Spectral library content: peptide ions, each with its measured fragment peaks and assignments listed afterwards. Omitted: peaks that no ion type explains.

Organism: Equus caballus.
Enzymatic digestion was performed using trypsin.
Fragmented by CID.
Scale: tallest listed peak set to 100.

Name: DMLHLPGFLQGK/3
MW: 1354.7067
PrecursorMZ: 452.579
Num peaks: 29
70.0639 51 Imm-P
86.0948 81 Imm-L/I
88.0381 21 a1
110.0702 23 Imm-H
120.0795 71 Imm-F
204.1351 18 y2
219.0813 97 a2
223.1447 9 y4^2
247.0761 30 b2
251.1508 30 internal LH
296.6762 14 y5^2
305.6593 10 b5^2
315.1679 30 y3-17
332.1922 23 y3
364.2383 36 internal LHL
373.7177 49 y7^2
445.2774 58 y4
497.2196 35 b4
498.7849 9 y9^2
512.7766 8 b9^2
546.8242 9 y10-17^2
555.3316 100 y10^2
592.3453 12 y5
610.3045 42 b5
649.3729 28 y6
746.4247 47 y7
764.3787 9 b7
859.5083 8 y8
911.4523 16 b8
Match probability: 99%